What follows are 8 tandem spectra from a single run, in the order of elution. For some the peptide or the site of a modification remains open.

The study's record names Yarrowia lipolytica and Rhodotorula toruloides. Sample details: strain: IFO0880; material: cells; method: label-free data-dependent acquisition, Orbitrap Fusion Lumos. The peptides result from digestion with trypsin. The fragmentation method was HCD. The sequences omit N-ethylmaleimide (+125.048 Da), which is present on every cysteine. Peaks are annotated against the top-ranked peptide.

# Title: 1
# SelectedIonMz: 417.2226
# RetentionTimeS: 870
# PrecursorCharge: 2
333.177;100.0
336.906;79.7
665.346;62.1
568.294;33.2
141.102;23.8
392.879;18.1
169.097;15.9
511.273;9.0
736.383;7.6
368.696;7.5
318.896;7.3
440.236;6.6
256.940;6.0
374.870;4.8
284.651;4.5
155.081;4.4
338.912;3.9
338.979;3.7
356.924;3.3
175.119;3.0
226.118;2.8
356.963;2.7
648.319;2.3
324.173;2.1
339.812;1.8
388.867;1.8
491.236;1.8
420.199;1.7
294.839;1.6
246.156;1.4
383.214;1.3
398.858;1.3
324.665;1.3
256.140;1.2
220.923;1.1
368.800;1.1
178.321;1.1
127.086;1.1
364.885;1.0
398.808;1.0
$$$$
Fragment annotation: 333.177 = y7²⁺; 665.346 = y7; 568.294 = y6; 141.102 = a2; 169.097 = b2; 511.273 = y5; 736.383 = y8; 368.696 = y8²⁺; 440.236 = y4; 284.651 = y6²⁺; 155.081 = internal PG; 175.119 = y1; 226.118 = internal APG; 648.319 = y7-NH3; 491.236 = internal PGAGHA; 420.199 = internal PGAGH; 246.156 = y2; 383.214 = y3; 324.665 = y7-NH3²⁺; 256.140 = y5²⁺; 127.086 = internal PG-CO
Rank 1: PAPGAGHAR
P(correct): 0.99

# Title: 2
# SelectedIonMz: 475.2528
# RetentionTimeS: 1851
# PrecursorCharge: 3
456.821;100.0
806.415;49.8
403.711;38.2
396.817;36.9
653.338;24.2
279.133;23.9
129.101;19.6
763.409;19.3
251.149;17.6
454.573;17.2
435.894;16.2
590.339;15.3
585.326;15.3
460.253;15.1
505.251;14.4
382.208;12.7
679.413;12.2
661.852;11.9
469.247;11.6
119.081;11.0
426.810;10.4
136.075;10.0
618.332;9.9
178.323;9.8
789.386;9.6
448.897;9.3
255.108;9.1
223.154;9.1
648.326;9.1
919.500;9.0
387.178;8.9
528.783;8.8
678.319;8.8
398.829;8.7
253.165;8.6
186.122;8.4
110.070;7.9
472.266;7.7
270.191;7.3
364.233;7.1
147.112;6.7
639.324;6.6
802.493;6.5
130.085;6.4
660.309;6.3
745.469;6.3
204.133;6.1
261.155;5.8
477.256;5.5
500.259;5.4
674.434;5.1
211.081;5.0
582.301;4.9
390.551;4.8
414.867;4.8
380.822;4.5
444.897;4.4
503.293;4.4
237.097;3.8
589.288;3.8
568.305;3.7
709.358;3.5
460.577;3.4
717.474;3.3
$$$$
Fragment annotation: 806.415 = y6; 403.711 = y6²⁺; 653.338 = y10-NH3²⁺; 129.101 = y1-H2O; 590.339 = a5; 585.326 = y9²⁺; 460.253 = y7²⁺; 505.251 = b4; 661.852 = y10²⁺; 469.247 = precursor-H2O³⁺; 136.075 = immonium Y; 618.332 = b5; 789.386 = y6-NH3; 255.108 = b2; 919.500 = y7; 528.783 = y8²⁺; 110.070 = immonium H; 364.233 = internal LHI; 147.112 = y1; 639.324 = b10²⁺; 130.085 = y1-NH3; 660.309 = internal PYREN; 261.155 = y2; 477.256 = a4; 582.301 = b9²⁺; 390.551 = y9³⁺; 237.097 = b2-H2O; 709.358 = y5
Rank 1: TH[Oxidation]LHIPYRENK
P(correct): 0.90

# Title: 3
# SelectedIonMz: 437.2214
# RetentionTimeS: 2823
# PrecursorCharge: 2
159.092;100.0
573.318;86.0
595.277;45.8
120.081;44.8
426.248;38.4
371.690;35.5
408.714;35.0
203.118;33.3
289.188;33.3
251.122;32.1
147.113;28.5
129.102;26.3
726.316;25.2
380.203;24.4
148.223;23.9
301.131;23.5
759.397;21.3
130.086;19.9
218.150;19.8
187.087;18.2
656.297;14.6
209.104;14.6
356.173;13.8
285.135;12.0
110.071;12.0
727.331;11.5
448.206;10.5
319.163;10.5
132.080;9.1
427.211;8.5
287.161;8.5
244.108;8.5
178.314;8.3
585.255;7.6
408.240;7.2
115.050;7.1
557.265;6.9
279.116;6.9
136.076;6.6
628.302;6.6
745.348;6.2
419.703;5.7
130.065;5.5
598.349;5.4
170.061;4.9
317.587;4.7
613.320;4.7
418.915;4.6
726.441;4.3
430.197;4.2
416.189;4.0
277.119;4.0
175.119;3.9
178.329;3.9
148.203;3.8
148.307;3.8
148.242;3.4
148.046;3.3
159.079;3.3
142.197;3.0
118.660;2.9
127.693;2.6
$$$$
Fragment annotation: 159.092 = immonium W; 573.318 = y5; 120.081 = immonium F; 426.248 = y4; 371.690 = y6-NH3²⁺; 408.714 = y7²⁺; 289.188 = y3; 147.113 = y1; 129.102 = y1-H2O; 380.203 = y6²⁺; 301.131 = b3; 759.397 = y6; 130.086 = y1-NH3; 218.150 = y2; 656.297 = b6; 209.104 = internal HA; 356.173 = internal FHA; 285.135 = internal FH; 110.071 = immonium H; 727.331 = b7; 448.206 = b4; 427.211 = internal FHAA; 287.161 = y5²⁺; 244.108 = internal GW; 585.255 = b5; 408.240 = y4-H2O; 115.050 = b2; 557.265 = a5; 628.302 = a6
Rank 1: GGWFHAAK
P(correct): 0.99

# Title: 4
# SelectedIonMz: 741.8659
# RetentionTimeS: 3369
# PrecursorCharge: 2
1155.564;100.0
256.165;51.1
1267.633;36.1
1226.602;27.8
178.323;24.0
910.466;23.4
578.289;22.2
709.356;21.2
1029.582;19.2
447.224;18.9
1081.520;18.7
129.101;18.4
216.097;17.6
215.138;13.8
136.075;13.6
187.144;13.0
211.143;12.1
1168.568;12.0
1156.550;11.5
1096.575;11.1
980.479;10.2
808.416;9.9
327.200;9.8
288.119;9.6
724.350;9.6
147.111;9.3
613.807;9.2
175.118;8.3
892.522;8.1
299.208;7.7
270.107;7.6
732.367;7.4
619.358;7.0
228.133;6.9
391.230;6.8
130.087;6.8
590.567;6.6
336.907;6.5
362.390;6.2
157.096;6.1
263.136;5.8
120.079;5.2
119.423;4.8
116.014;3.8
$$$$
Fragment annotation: 1267.633 = y11; 910.466 = y7; 447.224 = y7-NH3²⁺; 129.101 = y1-H2O; 216.097 = b2; 136.075 = immonium Y; 1096.575 = y9; 147.111 = y1; 619.358 = y5; 391.230 = y3; 130.087 = y1-NH3
Rank 1: SQGNSVYQIDMIK
P(correct): 0.99

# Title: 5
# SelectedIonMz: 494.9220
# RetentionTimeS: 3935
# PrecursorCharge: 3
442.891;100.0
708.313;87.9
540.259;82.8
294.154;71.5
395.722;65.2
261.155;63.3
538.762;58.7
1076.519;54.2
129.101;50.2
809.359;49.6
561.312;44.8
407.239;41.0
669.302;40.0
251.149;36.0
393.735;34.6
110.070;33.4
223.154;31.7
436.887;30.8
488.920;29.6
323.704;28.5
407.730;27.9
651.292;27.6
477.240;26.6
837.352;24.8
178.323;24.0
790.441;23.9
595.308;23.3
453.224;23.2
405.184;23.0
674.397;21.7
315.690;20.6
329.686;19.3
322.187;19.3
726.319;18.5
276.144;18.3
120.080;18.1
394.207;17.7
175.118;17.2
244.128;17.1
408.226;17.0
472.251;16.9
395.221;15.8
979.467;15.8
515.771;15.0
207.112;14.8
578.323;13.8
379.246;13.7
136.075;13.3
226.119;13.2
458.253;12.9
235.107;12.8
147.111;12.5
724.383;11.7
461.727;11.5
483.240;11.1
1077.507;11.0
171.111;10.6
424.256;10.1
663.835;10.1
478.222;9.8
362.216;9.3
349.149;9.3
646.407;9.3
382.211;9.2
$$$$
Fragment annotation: 442.891 = y12³⁺; 708.313 = y6-H2O; 540.259 = y4; 294.154 = b3; 538.762 = y10²⁺; 1076.519 = y10; 129.101 = a2; 809.359 = y7; 561.312 = b6; 407.239 = b4; 669.302 = y5; 251.149 = internal HI; 110.070 = immonium H; 223.154 = internal HI-CO; 488.920 = precursor-H2O³⁺; 407.730 = b9²⁺; 651.292 = y5-H2O; 595.308 = y11²⁺; 453.224 = y3; 405.184 = y7²⁺; 674.397 = b7; 322.187 = y2; 726.319 = y6; 276.144 = b3-H2O; 120.080 = immonium F; 175.118 = y1; 408.226 = internal PGIT[Dehydrated]G; 472.251 = b10²⁺; 979.467 = y9; 515.771 = b11²⁺; 379.246 = a4; 461.727 = y8²⁺; 171.111 = internal GI; 663.835 = y12²⁺; 646.407 = a7
Rank 1: GVHIPGIT[Dehydrated]GESMFR
P(correct): 0.75
Runners-up: GVHIPGITGE[Dehydrated]SMFR (0.10)

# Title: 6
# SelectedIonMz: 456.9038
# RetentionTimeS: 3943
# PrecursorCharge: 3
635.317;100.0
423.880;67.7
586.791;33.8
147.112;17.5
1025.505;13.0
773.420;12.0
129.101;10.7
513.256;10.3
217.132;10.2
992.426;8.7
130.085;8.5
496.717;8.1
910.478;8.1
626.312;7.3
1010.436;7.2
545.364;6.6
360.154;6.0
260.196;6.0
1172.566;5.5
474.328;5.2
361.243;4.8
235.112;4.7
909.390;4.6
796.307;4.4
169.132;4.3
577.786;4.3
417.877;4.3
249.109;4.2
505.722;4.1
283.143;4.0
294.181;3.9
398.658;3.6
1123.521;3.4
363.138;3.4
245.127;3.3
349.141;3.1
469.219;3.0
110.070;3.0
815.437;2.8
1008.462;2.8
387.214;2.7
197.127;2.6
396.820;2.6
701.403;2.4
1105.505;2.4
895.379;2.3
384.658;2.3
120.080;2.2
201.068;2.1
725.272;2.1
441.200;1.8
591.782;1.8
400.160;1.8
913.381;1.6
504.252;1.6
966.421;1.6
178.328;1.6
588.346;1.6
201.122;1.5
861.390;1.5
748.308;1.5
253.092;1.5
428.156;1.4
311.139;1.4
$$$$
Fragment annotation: 635.317 = y10²⁺; 423.880 = y10³⁺; 586.791 = y9²⁺; 147.112 = y1; 1025.505 = y8; 773.420 = y6; 129.101 = y1-H2O; 513.256 = y8²⁺; 217.132 = internal PF-CO; 130.085 = y1-NH3; 910.478 = y7; 626.312 = y10-H2O²⁺; 545.364 = y5; 360.154 = internal PFD; 260.196 = y2; 1172.566 = y9; 474.328 = y4; 361.243 = y3; 796.307 = internal PFDHCA; 169.132 = a2; 577.786 = y9-H2O²⁺; 245.127 = internal PF; 110.070 = immonium H; 1008.462 = b8; 387.214 = y6²⁺; 197.127 = b2; 895.379 = b7; 120.080 = immonium F; 725.272 = internal PFDHC; 400.160 = internal FDH; 504.252 = y8-H2O²⁺; 253.092 = internal DH
Rank 1: VPFDHCALTLK
P(correct): 0.99

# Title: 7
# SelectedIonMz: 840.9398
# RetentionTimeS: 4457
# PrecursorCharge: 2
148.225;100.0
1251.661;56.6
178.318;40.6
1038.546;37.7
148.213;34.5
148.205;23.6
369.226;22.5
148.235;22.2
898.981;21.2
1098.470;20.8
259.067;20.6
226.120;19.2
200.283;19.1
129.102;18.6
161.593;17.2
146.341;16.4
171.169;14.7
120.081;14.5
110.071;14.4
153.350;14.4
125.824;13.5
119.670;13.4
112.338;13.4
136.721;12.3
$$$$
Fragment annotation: 1251.661 = y12; 1038.546 = y9; 369.226 = y3
Rank 1: SATGIGGVCTGLGLPPR
P(correct): 0.60

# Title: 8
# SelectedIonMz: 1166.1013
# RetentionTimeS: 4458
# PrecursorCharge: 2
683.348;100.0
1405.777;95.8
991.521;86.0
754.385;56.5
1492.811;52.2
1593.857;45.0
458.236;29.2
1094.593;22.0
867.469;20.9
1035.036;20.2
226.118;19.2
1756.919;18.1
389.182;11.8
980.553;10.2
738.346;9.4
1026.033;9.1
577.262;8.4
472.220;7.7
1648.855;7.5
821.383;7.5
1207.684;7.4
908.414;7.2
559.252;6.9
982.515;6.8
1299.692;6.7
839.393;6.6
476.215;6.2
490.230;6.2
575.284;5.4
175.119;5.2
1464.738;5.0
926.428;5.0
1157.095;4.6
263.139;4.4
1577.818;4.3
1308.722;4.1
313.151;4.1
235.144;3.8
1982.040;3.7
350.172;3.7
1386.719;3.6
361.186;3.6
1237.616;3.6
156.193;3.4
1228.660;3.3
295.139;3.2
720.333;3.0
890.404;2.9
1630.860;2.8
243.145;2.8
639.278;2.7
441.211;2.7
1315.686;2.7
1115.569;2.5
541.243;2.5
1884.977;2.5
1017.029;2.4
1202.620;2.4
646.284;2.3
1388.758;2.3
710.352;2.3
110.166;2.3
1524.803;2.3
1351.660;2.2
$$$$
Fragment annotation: 683.348 = y6; 1405.777 = y13; 991.521 = y18²⁺; 754.385 = y7; 1492.811 = y14; 1593.857 = y15; 458.236 = y4; 1094.593 = y10; 867.469 = y8; 1035.036 = y19²⁺; 226.118 = internal PQ; 1756.919 = y16; 389.182 = internal PQY; 980.553 = y9; 738.346 = b6; 1026.033 = y19-H2O²⁺; 577.262 = internal PQYTS; 1648.855 = b15; 821.383 = b7-H2O; 1207.684 = y11; 908.414 = b8-H2O; 982.515 = y18-H2O²⁺; 839.393 = b7; 476.215 = internal YSPQ; 490.230 = internal PQYT; 575.284 = b5; 175.119 = y1; 1464.738 = b13; 926.428 = b8; 1157.095 = precursor-H2O²⁺; 263.139 = b2; 1577.818 = b14; 1308.722 = y12; 313.151 = internal SPQ; 235.144 = a2; 1982.040 = y18; 350.172 = b3; 361.186 = y3; 1237.616 = b11; 295.139 = internal SPQ-H2O; 720.333 = b6-H2O; 1630.860 = b15-H2O; 441.211 = y4-NH3; 1884.977 = y17; 1388.758 = y13-NH3; 710.352 = a6; 1351.660 = b12
Rank 1: VYSPQYTSPTLNLLAPQPGER
P(correct): 0.99